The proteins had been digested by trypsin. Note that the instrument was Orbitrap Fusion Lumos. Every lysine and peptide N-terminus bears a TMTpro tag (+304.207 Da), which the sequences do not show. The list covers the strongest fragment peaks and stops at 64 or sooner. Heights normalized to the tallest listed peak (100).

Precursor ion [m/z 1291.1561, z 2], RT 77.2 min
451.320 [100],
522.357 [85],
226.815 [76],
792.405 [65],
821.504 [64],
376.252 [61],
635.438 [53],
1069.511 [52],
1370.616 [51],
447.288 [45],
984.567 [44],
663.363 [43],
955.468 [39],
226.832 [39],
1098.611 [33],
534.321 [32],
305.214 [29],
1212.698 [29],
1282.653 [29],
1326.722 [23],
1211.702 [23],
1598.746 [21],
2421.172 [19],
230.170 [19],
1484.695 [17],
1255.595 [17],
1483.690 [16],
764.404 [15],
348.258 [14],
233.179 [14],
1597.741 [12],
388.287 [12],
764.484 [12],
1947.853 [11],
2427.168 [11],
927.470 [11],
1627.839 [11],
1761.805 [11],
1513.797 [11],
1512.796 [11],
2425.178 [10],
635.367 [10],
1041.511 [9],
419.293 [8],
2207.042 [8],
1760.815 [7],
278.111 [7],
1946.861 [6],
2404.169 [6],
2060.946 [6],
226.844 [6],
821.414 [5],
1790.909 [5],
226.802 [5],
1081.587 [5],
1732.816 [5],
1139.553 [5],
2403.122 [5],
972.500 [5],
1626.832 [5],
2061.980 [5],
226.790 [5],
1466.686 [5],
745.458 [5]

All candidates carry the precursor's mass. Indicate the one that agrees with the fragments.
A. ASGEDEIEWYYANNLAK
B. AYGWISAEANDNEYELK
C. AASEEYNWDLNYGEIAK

The answer is C. A count of matched b and y ions gives 7 for A, 2 for B and 24 for C.

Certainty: 99%
Interpreted peaks: y1 451.320, y2 522.357, y3 635.438, y4 764.484, y5 821.504, y6 984.567, y7 1098.611, y8 1211.702, y9 1326.722, y10 1512.796, y11 1626.832, b1 376.252, b2 447.288, b3 534.321, b4 663.363, b5 792.405, b6 955.468, b7 1069.511, b8 1255.595, b9 1370.616, b10 1483.690, b11 1597.741, b12 1760.815, b14 1946.861, y7-NH3 1081.587, b10-NH3 1466.686, a1 348.258, a2 419.293, a4 635.367, a6 927.470, a7 1041.511, a12 1732.816, precursor-NH3^2+ 1282.653, int. YN 278.111, tag ion 305.214, y8 isotope 1212.698, b10 isotope 1484.695, y10 isotope 1513.797, b11 isotope 1598.746, b12 isotope 1761.805, b14 isotope 1947.853